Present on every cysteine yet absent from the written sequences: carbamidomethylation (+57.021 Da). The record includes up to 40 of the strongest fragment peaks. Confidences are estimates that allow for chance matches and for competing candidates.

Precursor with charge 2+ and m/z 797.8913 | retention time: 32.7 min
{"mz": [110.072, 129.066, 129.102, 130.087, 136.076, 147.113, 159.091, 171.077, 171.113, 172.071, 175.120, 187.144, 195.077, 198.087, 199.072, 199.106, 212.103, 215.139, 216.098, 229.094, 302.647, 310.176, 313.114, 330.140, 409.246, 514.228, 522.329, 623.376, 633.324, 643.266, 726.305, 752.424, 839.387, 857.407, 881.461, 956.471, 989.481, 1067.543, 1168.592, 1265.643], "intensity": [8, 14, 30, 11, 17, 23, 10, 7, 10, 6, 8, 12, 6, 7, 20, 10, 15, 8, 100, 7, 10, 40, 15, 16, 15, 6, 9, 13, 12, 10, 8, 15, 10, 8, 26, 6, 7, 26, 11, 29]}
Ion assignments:
mz,ion
147.113,y1
310.176,y2
409.246,y3
522.329,y4
623.376,y5
752.424,y6
881.461,y7
1067.543,y8
1168.592,y9
1265.643,y10
633.324,y10++
216.098,b2
330.140,b3
129.102,y1-H2O
130.087,y1-NH3
198.087,b2-H2O
199.072,b2-NH3
313.114,b3-NH3
171.113,int PT-CO
187.144,int TL-CO
199.106,int PT
212.103,int NP
215.139,int TL
229.094,int NN
514.228,int PTWE
136.076,Imm-Y
159.091,Imm-W
Top candidate: TNNPTWEETLVYK 0.99
PTMs: none; Monoisotopic mass: 1593.7675 Da; Mass error: +0.4 ppm; Intensity explained: 82%; Backbone bonds with an ion: 11 of 12; Organism: Echinococcus multilocularis; Precursor neutral mass: 1593.768 Da; Residues whose order the peaks leave open: T1-N2

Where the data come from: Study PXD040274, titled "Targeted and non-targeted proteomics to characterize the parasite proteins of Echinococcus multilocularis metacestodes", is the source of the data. Taxon: Echinococcus multilocularis. Sample conditions: material: metacestode vesicle tissue; method: nanoLC C18, Q Exactive, data-dependent label-free. Proteins were digested with trypsin. The method of fragmentation was HCD.